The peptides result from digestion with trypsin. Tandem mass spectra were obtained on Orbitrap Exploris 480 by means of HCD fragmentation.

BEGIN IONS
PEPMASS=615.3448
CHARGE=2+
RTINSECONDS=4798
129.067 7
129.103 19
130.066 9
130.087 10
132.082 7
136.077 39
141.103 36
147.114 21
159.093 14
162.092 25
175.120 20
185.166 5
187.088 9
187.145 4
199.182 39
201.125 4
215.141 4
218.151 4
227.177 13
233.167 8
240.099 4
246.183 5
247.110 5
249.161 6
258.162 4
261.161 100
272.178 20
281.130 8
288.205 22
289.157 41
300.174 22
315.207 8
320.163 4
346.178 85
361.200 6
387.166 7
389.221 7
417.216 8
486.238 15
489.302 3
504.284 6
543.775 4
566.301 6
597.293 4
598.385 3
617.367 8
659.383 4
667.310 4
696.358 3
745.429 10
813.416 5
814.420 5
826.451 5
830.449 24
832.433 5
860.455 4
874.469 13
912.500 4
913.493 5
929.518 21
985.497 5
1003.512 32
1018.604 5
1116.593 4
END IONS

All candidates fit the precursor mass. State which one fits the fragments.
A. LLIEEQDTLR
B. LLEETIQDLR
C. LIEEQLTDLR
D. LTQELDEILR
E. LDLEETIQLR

Pick C, LIEEQLTDLR.

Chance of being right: 99%
Ion assignments: a_2 at 199.182; y_8 at 1003.512; y_2 at 288.205; y_1 at 175.120; y_7 at 874.469; b_2 at 227.177; y_6 at 745.429; y_5 at 617.367; y_4 at 504.284; y_8-18 at 985.497; y_9 at 1116.593